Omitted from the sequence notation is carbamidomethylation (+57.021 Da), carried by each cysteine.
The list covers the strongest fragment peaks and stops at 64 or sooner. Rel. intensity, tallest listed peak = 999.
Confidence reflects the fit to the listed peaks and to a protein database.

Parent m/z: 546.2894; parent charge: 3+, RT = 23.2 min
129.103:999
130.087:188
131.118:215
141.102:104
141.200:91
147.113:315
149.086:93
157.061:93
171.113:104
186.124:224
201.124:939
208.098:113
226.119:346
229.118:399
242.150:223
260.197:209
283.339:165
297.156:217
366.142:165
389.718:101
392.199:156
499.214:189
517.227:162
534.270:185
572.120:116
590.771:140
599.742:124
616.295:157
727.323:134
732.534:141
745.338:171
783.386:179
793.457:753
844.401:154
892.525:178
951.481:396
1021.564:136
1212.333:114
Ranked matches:
1. VESDGKEVPEHAVLK (prob. 0.90)
Mods: none
Calculated monoisotopic mass: 1635.8468 Da
Mass error: -0.3 ppm
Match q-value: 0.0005
Protein match: Heterogeneous nuclear ribonucleoprotein U (hnrnpub, A0A8C4DD42)
Protein positions: 549-563
Annotated peaks:
y1-H2O	129.10
y1-NH3	130.09
y1	147.11
int(AV)	171.11
int(GK)	186.12
a2	201.12
b2	229.12
y2	260.20
int(PEHAV)	534.27
b6	616.30
b7-H2O	727.32
b7	745.34
y7	793.46
b8	844.40
y8	892.53
y9	1021.56

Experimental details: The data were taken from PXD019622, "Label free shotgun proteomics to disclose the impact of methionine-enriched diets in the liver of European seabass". Species of origin: Dicentrarchus labrax. Recorded for this sample: material: liver; time: 85 days of feeding. The proteins had been digested by trypsin. The peptides were measured on Q Exactive.